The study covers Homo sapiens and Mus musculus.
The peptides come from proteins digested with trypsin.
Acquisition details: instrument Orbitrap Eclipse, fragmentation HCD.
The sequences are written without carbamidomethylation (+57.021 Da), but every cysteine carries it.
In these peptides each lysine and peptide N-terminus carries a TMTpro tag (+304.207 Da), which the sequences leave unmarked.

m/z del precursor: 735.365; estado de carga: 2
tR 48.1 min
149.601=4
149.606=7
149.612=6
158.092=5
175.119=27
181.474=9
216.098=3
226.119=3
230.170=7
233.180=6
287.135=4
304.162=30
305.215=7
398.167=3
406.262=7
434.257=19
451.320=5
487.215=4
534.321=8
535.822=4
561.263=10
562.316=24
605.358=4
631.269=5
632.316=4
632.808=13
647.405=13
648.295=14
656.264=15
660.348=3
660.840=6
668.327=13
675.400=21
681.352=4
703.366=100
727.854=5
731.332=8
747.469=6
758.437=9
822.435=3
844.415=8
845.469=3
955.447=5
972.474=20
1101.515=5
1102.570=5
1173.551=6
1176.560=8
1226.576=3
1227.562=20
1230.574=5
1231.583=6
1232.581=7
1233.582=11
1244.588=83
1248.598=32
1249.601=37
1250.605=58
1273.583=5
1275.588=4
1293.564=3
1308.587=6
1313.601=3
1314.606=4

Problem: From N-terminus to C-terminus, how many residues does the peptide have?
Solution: The peptide has 9 residues.

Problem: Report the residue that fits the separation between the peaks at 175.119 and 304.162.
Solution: The gap is 129.043, which matches glutamate (E), residue mass 129.043.

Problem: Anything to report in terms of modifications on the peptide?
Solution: Yes, it is modified: oxidation on M4.

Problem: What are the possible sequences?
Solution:
* EQLM[+15.9949]SQEER (99%)

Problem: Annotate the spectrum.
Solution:
parent-CH4SO 2+: 703.37
y2: 304.16
y1: 175.12
b2: 562.32
b3: 675.40
y8-CH4SO: 972.47
b1: 434.26
y5: 648.30
a3: 647.41
y4: 561.26
b4-CH4SO: 758.44
a2: 534.32
y6-CH4SO: 731.33
y7-CH4SO: 844.42
cleaved tag: 305.22
a1: 406.26
b7-CH4SO: 1102.57
y1-NH3: 158.09
y5-NH3: 631.27
y2-NH3: 287.14
b5-CH4SO: 845.47
y6 2+: 398.17
b4: 822.44